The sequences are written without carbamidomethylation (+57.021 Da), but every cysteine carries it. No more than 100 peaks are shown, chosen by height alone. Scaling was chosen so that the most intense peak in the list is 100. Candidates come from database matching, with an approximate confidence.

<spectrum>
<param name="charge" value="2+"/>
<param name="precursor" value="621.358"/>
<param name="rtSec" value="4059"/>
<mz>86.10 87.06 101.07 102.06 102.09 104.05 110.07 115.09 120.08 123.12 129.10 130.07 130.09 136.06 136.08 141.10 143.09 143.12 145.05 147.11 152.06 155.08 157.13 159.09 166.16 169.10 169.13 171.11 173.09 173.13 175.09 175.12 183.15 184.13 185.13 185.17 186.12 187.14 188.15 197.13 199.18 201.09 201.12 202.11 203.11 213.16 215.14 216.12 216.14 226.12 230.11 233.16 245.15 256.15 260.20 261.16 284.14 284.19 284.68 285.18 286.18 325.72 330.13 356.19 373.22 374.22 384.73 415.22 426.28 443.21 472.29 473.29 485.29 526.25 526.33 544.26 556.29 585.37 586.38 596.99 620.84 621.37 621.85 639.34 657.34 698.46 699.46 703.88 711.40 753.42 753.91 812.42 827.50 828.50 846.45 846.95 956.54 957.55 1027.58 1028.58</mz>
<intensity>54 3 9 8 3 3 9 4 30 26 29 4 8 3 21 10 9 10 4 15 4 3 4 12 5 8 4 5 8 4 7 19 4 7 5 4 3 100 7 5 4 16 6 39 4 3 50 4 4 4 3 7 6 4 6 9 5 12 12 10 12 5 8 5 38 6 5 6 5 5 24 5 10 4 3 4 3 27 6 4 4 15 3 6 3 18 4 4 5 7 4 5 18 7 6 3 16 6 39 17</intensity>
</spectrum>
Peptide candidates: {"TLAEELLVPTR": "99%"}
PTMs: none
Formula: C55H96N14O18
Theoretical neutral mass: 1240.7027 Da
Bond coverage: 8 of 10
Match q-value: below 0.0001
From protein: Trifunctional purine biosynthetic protein adenosine-3 (Esi_0081_0020, D8LT70)
Organism: Ectocarpus siliculosus
Observed mass: 1240.701 Da
Stretches of unproven order: T1-L2, P9-T10
Marked peaks: 187.14 (a2) | 86.10 (L/I immonium) | 215.14 (b2) | 1027.58 (y9) | 373.22 (y3) | 585.37 (y5) | 472.29 (y4) | 175.12 (y1) | 827.50 (y7) | 698.46 (y6) | 1028.58 (y9 iso1) | 201.09 (internal AE) | 956.54 (y8) | 286.18 (b3) | 284.19 (y5-H2O 2+) | 330.13 (internal AEE) | 102.06 (E immonium) | 173.09 (internal AE-CO) | 188.15 (a2 iso1) | 828.50 (y7 iso1) | 586.38 (y5 iso1) | 957.55 (y8 iso1) | 415.22 (b4) | 639.34 (b6-H2O) | 374.22 (y3 iso1) | 356.19 (y3-NH3) | 197.13 (b2-H2O) | 185.13 (internal LA) | 443.21 (internal LAEE) | 473.29 (y4 iso1) | 157.13 (internal LA-CO) | 526.25 (b5-H2O) | 699.46 (y6 iso1) | 185.17 (internal LV-CO) | 216.14 (b2 iso1) | 544.26 (b5) | 213.16 (internal LV) | 657.34 (b6)

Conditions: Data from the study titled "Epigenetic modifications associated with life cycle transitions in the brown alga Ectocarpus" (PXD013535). Sample from Ectocarpus siliculosus. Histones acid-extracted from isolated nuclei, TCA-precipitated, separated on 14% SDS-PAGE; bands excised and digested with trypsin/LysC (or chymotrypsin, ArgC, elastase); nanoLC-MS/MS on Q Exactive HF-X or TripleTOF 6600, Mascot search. Conditions of this sample: strain: Ec32; material: histones from isolated nuclei; extract: acid-extracted histones, SDS-PAGE gel band, protease digest. Proteolysis was carried out with trypsin. Spectra from Q Exactive HF-X, fragmentation method HCD.